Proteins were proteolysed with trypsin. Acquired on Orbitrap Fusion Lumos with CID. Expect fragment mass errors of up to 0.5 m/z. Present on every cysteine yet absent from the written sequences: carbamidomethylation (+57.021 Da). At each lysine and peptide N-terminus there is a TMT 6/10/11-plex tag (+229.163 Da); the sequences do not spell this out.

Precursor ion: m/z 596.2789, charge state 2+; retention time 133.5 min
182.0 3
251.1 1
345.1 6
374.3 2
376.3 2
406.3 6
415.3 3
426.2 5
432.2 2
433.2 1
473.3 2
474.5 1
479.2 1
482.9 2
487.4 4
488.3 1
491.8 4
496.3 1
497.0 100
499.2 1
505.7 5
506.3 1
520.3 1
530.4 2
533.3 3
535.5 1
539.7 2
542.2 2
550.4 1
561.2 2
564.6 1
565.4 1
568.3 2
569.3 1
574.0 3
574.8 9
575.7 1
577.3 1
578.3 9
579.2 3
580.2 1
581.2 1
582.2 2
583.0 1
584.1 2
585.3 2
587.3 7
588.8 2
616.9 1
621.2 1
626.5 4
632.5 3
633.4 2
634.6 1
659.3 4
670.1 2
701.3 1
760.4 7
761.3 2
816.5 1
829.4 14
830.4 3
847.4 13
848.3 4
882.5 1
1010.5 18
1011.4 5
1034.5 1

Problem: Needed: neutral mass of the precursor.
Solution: The neutral mass is 1190.543 Da, from (m/z − 1.00728) × 2.

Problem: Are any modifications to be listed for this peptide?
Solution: The answer is no.

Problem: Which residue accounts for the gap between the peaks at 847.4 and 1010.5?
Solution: A difference of 163.1 is observed; it matches tyrosine (Y), residue mass 163.1.

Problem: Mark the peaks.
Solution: 182.0: y1; 345.1: y2; 432.2: y3; 533.3: y4; 587.3: parent-H2O++; 659.3: b3; 760.4: b4; 761.3: b4 isotope; 829.4: b5-H2O; 847.4: b5; 1010.5: b6; 1011.4: b6 isotope

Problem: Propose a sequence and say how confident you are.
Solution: NEWTSYY 99%